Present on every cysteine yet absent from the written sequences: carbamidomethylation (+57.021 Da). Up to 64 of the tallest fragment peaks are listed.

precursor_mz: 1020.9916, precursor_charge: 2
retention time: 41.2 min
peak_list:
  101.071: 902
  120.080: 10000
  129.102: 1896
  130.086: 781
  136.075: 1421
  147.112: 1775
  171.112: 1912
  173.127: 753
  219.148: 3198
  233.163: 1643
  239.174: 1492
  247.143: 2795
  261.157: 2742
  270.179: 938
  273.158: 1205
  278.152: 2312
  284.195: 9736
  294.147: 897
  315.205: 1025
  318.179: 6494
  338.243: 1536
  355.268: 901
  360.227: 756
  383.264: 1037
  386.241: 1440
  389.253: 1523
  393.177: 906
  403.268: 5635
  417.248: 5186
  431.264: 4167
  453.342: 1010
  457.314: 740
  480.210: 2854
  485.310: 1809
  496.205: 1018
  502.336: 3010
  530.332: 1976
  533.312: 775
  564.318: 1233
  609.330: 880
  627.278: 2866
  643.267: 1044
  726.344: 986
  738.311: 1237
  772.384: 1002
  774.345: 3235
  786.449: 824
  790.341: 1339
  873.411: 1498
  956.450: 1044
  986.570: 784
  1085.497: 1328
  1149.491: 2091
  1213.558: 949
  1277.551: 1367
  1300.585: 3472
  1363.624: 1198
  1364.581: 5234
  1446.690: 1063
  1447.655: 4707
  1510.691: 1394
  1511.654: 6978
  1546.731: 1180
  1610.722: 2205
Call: LGLFVFSQEM(ox)VFFSDMK
Reliability: confident, 99%
Other possibilities: -
Theoretical neutral mass: 2039.9737 Da
Intensity explained: 76%
Bond coverage: 14 of 16
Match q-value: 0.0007
Observed mass: 2039.969 Da
Residues whose order the peaks leave open: L1-G2, E9-M10
Annotation: Q immonium at 101.071 | F immonium at 120.080 | y1-H2O at 129.102 | y1-NH3 at 130.086 | y1 at 147.112 | b2 at 171.112 | internal FV-CO at 219.148 | internal LF-CO at 233.163 | internal FV at 247.143 | internal LF at 261.157 | y2 at 278.152 | b3 at 284.195 | internal GLF at 318.179 | internal LFV at 360.227 | y3 at 393.177 | a4 at 403.268 | internal GLFV at 417.248 | b4 at 431.264 | y4 at 480.210 | a5 at 502.336 | b5 at 530.332 | y5 at 627.278 | y6 at 774.345 | y7 at 873.411 | y8-CH4SO at 956.450 | y9-CH4SO at 1085.497 | y9 at 1149.491 | y10-CH4SO at 1213.558 | y10 at 1277.551 | y11-CH4SO at 1300.585 | y11 at 1364.581 | y12-CH4SO at 1447.655 | y12 at 1511.654 | y13 at 1610.722

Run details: The peptides come from proteins digested with trypsin. Mass spectrometer: Q Exactive.